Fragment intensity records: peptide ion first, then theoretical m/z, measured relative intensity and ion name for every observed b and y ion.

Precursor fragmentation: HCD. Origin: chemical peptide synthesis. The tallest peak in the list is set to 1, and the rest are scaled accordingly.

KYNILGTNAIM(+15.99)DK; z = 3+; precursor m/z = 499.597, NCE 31
136.074(0.130) [Imm-Y],
147.113(0.210) [y1],
261.633(0.030) [y4 2+],
262.140(0.170) [y2],
292.166(0.030) [b2],
297.152(0.060) [y5 2+],
354.173(0.060) [y6 2+],
404.697(0.040) [y7 2+],
406.208(0.320) [b3],
409.175(0.770) [y3],
488.267(0.060) [b9 2+],
519.293(1.000) [b4],
522.259(0.830) [y4],
546.292(0.060) [y10 2+],
593.296(0.540) [y5],
632.377(0.280) [b5],
689.398(0.390) [b6],
707.339(0.450) [y6],
790.446(0.170) [b7],
808.387(0.070) [y7],
865.408(0.180) [y8],
904.489(0.070) [b8],
975.526(0.050) [b9],
978.492(0.060) [y9]

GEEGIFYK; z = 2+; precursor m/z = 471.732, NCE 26
147.113(0.120) [y1],
187.071(0.640) [b2],
310.176(0.310) [y2],
316.114(0.040) [b3],
373.135(0.020) [b4],
457.245(0.380) [y3],
486.219(0.010) [b5],
570.329(0.070) [y4],
627.350(0.530) [y5],
756.393(1.000) [y6]

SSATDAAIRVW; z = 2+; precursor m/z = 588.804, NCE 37
175.071(0.230) [b2],
205.097(0.180) [y1],
246.108(0.060) [b3],
304.166(0.060) [y2],
347.156(0.030) [b4],
460.267(0.300) [y3],
462.183(0.020) [b5],
573.351(0.440) [y4],
644.388(0.680) [y5],
715.425(1.000) [y6],
717.341(0.010) [b8],
830.452(0.810) [y7],
873.442(0.090) [b9],
931.500(0.610) [y8],
972.511(0.020) [b10],
1002.537(0.250) [y9],
1089.569(0.020) [y10]

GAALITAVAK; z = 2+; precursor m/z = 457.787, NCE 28
129.066(0.260) [b2],
147.113(0.030) [y1],
200.103(0.540) [b3],
218.150(0.090) [y2],
301.697(0.030) [y6 2+],
313.187(0.180) [b4],
317.218(0.050) [y3],
358.239(0.040) [y7 2+],
388.255(0.080) [y4],
393.758(0.020) [y8 2+],
426.271(0.030) [b5],
489.303(0.480) [y5],
527.319(0.010) [b6],
602.387(1.000) [y6],
715.471(0.360) [y7],
786.508(0.240) [y8]

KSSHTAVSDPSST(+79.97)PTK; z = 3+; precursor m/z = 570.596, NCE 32
147.113(0.100) [y1],
248.160(0.040) [y2],
271.140(0.190) [b5 2+],
306.659(0.460) [b6 2+],
345.213(0.350) [y3],
356.193(0.250) [b7 2+],
399.176(0.780) [y7 2+],
440.225(0.170) [b4],
457.222(0.410) [b9 2+],
541.273(0.130) [b5],
549.265(0.050) [b11 2+],
612.310(0.370) [b6],
613.259(0.080) [y5],
700.291(0.270) [y6],
711.378(0.180) [b7],
797.344(1.000) [y7],
912.371(0.130) [y8],
913.437(0.370) [b9],
999.403(0.370) [y9],
1098.471(0.130) [y10]

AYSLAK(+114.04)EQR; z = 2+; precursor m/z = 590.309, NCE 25
175.119(0.120) [y1],
235.108(0.400) [b2],
303.178(0.190) [y2],
322.140(0.360) [b3],
337.683(0.010) [y4 2+],
373.201(0.100) [y5 2+],
429.743(0.170) [y6 2+],
432.220(0.280) [y3],
435.224(0.080) [b4],
473.259(0.900) [y7 2+],
506.261(0.080) [b5],
554.791(0.240) [y8 2+],
674.358(0.600) [y4],
745.395(0.960) [y5],
748.399(0.100) [b6],
858.479(0.370) [y6],
877.441(0.070) [b7],
945.511(1.000) [y7],
1005.500(0.060) [b8]

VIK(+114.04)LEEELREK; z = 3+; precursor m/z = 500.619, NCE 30
147.113(0.040) [y1],
213.160(0.120) [b2],
273.174(0.040) [y4 2+],
276.155(0.020) [y2],
337.695(0.030) [y5 2+],
402.217(0.030) [y6 2+],
432.257(0.050) [y3],
455.298(0.040) [b3],
466.738(0.040) [y7 2+],
523.280(0.220) [y8 2+],
545.341(0.100) [y4],
568.382(0.010) [b4],
644.349(1.000) [y9 2+],
674.383(0.090) [y5],
700.891(0.370) [y10 2+],
803.426(0.110) [y6],
932.468(0.130) [y7],
1045.552(0.090) [y8]

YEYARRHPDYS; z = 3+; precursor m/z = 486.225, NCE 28
106.050(0.110) [y1],
269.113(0.080) [y2],
293.113(0.110) [b2],
420.212(0.020) [b6 2+],
481.193(0.050) [y4],
488.741(0.120) [b7 2+],
501.249(0.050) [y8 2+],
582.781(1.000) [y9 2+],
594.781(0.870) [b9 2+],
647.302(0.840) [y10 2+],
676.313(0.220) [b10 2+],
839.416(0.010) [b6]